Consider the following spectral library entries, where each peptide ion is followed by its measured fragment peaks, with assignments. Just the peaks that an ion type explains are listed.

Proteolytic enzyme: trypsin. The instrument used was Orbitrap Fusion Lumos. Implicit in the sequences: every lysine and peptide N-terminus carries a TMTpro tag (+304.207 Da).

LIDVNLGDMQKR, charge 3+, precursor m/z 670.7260
175.118 (241) <y1>
305.214 (327) <tag ion>
390.302 (255) <a1>
418.297 (633) <b1>
433.763 (999) <y4 2+>
531.381 (179) <b2>
590.392 (89) <y2-NH3>
646.408 (824) <b3>
665.050 (135) <parent-NH3 3+>
682.884 (685) <y9 2+>
740.395 (234) <y10 2+>
745.472 (97) <b4>
796.940 (240) <y11 2+>
849.490 (86) <y4-NH3>
859.519 (345) <b5>
866.519 (218) <y4>
972.604 (106) <b6>
1021.534 (130) <y6-NH3>
1038.562 (290) <y6>
1144.651 (212) <b8>
1151.653 (166) <y7>
1265.688 (229) <y8>
1364.762 (192) <y9>
1479.788 (273) <y10>
1592.880 (130) <y11>
Conf.: high, 99%

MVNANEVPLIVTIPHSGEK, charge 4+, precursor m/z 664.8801
211.144 (238) <internal PL>
226.081 (51) <internal NE-H2O>
235.119 (131) <internal PH>
244.092 (81) <internal NE>
296.196 (85) <internal IVT-H2O>
305.214 (71) <tag ion>
314.207 (68) <internal IVT>
324.228 (297) <internal PLI>
423.296 (92) <internal VPLI>
431.241 (239) <y5 2+>
436.256 (313) <b1>
451.319 (381) <y1>
479.767 (498) <y6 2+>
524.343 (170) <internal PLIVT>
535.323 (304) <b2>
619.366 (191) <y3-H2O>
637.380 (139) <y3>
649.364 (417) <b3>
720.403 (403) <b4>
724.414 (394) <y4>
797.976 (125) <y12 2+>
834.443 (185) <b5>
861.473 (352) <y5>
958.526 (999) <y6>
963.487 (407) <b6>
1062.559 (135) <b7>
1071.607 (57) <y7>
1172.667 (84) <y8>
Conf.: high, 99%

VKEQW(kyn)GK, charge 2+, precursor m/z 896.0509
305.214 (202) <tag ion>
404.285 (617) <b1>
508.341 (560) <y2>
681.388 (246) <y3-NH3>
694.411 (218) <y6 2+>
698.415 (250) <y3>
809.450 (161) <y4-NH3>
826.475 (504) <y4>
836.590 (424) <b2>
887.047 (999) <parent-H2O 2+>
955.511 (190) <y5>
965.632 (502) <b3>
1093.693 (371) <b4>
1387.815 (519) <y6>
Conf.: fairly high, 90%

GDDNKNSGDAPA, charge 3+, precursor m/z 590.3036
169.097 (52) <y2-H2O>
187.107 (999) <y2>
202.082 (56) <internal NS>
258.144 (60) <y3>
260.087 (26) <internal SGD>
305.214 (179) <tag ion>
362.234 (62) <b1>
477.262 (158) <b2>
560.816 (68) <b5-H2O 2+>
569.820 (520) <b5 2+>
592.291 (296) <b3>
626.842 (246) <b6 2+>
706.332 (50) <b4>
747.376 (39) <b9-H2O 2+>
747.868 (125) <b9-NH3 2+>
756.381 (870) <b9 2+>
791.898 (176) <b10 2+>
Conf.: high, 99%